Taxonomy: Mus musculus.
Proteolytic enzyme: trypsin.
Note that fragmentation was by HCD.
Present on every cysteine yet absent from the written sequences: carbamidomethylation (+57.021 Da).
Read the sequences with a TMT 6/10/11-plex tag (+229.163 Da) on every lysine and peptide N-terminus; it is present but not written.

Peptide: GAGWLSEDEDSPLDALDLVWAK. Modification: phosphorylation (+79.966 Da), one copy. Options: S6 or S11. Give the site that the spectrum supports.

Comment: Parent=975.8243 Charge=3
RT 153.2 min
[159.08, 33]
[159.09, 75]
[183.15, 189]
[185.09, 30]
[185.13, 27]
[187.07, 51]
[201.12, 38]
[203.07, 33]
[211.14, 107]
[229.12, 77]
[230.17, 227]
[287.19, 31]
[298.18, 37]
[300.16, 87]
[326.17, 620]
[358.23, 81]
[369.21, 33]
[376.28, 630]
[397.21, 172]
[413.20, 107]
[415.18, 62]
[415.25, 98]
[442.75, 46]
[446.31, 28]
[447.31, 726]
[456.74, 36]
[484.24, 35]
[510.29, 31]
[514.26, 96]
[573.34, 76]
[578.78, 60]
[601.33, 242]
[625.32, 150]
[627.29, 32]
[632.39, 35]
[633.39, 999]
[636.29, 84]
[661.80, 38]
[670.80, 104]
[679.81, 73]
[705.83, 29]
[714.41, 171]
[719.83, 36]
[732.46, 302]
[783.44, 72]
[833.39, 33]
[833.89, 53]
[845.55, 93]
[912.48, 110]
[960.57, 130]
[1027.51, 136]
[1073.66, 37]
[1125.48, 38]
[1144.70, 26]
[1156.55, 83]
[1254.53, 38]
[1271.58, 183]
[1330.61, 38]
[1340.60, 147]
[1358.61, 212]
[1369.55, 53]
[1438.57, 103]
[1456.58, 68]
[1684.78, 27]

The signal assigned to b8 at 1125.48, b9 at 1254.53 and b10 at 1369.55 is compatible with S6 and not with S11. The site is S6, that is, GAGWLS(+79.97)EDEDSPLDALDLVWAK.

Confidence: secure
What each peak is: y1 +K = 376.28, y2 +A = 447.31, y3 +W = 633.39, y4 +V = 732.46, y5 +L = 845.55, y6 +D = 960.57, y7 +L = 1073.66, y8 +A = 1144.70, b1 +G = 287.19, b2 +A = 358.23, b3 +G = 415.25, b4 +W = 601.33, b5 +L = 714.41, b8 +S(+79.97)ED = 1125.48, b9 +E = 1254.53, b10 +D = 1369.55, b11 +S = 1456.58, b6-H3PO4 = 783.44, b7-H3PO4 = 912.48, b8-H3PO4 = 1027.51, b9-H3PO4 = 1156.55, b10-H3PO4 = 1271.58, b11-H3PO4 = 1358.61, b11-H2O = 1438.57, a4 = 573.34, int DA-CO = 159.08, int PL-CO = 183.15, int SP = 185.09, int AL = 185.13, int DA = 187.07, int LD-CO = 201.12, int DS = 203.07, int PL = 211.14, int LD = 229.12, int SPL = 298.18, int LDA = 300.16, int PLD = 326.17, int PLDA = 397.21, int DSPL = 413.20, int DALD = 415.18, int PLDAL = 510.29, int PLDALD = 625.32, immonium W = 159.09, cleaved tag = 230.17